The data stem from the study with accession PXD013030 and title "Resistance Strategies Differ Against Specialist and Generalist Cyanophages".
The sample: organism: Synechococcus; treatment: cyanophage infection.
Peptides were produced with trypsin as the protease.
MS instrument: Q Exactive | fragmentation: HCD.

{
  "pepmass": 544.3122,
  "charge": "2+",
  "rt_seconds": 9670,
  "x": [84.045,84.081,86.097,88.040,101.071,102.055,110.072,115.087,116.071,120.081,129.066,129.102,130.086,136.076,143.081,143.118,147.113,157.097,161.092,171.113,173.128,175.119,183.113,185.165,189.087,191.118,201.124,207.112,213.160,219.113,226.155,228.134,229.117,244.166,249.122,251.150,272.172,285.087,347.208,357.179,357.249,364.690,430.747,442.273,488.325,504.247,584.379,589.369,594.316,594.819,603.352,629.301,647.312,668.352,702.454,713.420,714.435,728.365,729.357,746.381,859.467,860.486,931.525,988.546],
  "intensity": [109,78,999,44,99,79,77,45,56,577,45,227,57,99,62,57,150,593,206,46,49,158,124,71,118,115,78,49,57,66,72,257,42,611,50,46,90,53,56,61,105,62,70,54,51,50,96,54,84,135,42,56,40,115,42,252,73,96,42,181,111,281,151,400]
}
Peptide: VGAFENLLPK
Estimated confidence: confident
Modified residues: none
Matched intensity: 65%
Cleavages seen: 8 of 9
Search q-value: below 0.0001
Order not fixed by the main ion series: N6-L7
Peak identities: {"Imm-L/I": 86.097, "y2": 244.166, "b2": 157.097, "Imm-F": 120.081, "y9": 988.546, "y7": 860.486, "b3": 228.134, "y6": 713.420, "a2": 129.102, "y8": 931.525, "y1": 147.113, "int. AF-CO": 191.118, "Imm-E-H2O": 84.045, "y3": 357.249, "int. GA-CO": 101.071, "y5": 584.379, "Imm-E": 102.055, "Imm-K-NH3": 84.081, "y2-H2O": 226.155, "y7++": 430.747, "int. AF": 219.113, "int. ENL": 357.179, "y1-NH3": 130.086, "b5": 504.247, "int. GA": 129.066}